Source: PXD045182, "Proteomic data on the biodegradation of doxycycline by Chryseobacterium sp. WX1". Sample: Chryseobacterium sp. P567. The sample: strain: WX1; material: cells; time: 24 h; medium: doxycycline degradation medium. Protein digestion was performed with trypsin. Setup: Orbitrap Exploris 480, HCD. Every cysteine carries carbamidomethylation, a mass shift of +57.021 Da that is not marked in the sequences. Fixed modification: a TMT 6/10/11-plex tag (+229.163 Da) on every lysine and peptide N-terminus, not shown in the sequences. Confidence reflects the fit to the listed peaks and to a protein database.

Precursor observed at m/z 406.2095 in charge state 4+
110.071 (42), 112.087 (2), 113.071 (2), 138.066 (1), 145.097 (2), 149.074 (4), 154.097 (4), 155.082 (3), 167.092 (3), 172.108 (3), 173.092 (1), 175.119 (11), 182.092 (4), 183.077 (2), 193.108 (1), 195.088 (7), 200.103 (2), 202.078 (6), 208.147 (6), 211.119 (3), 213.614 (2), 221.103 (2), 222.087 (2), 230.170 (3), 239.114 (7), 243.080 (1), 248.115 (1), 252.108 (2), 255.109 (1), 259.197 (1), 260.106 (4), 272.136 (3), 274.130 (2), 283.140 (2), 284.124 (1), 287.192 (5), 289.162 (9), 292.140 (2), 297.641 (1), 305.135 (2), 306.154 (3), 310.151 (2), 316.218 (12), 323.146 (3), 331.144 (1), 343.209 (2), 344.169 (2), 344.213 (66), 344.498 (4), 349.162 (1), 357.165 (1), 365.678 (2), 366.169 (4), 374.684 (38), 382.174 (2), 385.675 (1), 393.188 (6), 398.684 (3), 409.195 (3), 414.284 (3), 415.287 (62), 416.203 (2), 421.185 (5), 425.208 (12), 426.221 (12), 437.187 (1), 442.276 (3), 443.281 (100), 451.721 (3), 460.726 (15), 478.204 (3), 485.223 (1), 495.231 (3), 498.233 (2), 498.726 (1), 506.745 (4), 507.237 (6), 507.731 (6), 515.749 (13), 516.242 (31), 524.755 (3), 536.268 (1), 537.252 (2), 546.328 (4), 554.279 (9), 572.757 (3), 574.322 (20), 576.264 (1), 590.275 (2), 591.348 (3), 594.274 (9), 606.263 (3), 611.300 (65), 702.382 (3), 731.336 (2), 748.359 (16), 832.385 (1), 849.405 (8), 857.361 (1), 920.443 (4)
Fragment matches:
- 110.071: H immonium
- 112.087: R-NH3 immonium
- 145.097: internal-AT-CO
- 155.082: internal-AT-H2O
- 167.092: internal-HG-CO
- 172.108: internal-QA-CO
- 173.092: internal-AT
- 175.119: y1
- 195.088: internal-HG
- 200.103: internal-QA
- 211.119: internal-TH-CO
- 213.614: y3^2+
- 221.103: internal-TH-H2O
- 230.170: whole tag
- 239.114: internal-TH
- 252.108: internal-HN
- 259.197: a1
- 260.106: internal-MQ
- 272.136: y2-NH3
- 287.192: b1
- 289.162: y2
- 292.140: internal-ATH-H2O
- 297.641: y5-NH3^2+
- 306.154: y5^2+
- 310.151: internal-ATH
- 316.218: a2
- 323.146: internal-HGQ
- 331.144: internal-MQA
- 344.213: b2
- 366.169: y6-NH3^2+
- 374.684: y6^2+
- 409.195: y3-NH3
- 415.287: a3
- 416.203: y7-H2O^2+
- 425.208: y7^2+
- 426.221: y3
- 437.187: internal-GQHN
- 443.281: b3
- 451.721: y8-H2O^2+
- 460.726: y8^2+
- 515.749: y9-H2O^2+
- 516.242: y9-NH3^2+
- 524.755: y9^2+
- 536.268: y4-H2O
- 537.252: y4-NH3
- 546.328: a4
- 554.279: y4
- 574.322: b4
- 590.275: y10^2+
- 594.274: y5-NH3
- 611.300: y5
- 702.382: b5
- 731.336: y6-NH3
- 748.359: y6
- 832.385: y7-NH3
- 849.405: y7
- 920.443: y8
Best match: GGVMQATHGQHNR
Reliability: 0.99
Close rivals: none close
Chemical formula: C63[13C]4H109N24[15N]O20S | Precursor mass error: -1.0 ppm | Explained intensity: 85% | Backbone bonds with an ion: 12 of 12 | Cleavage: one end was not made by the enzyme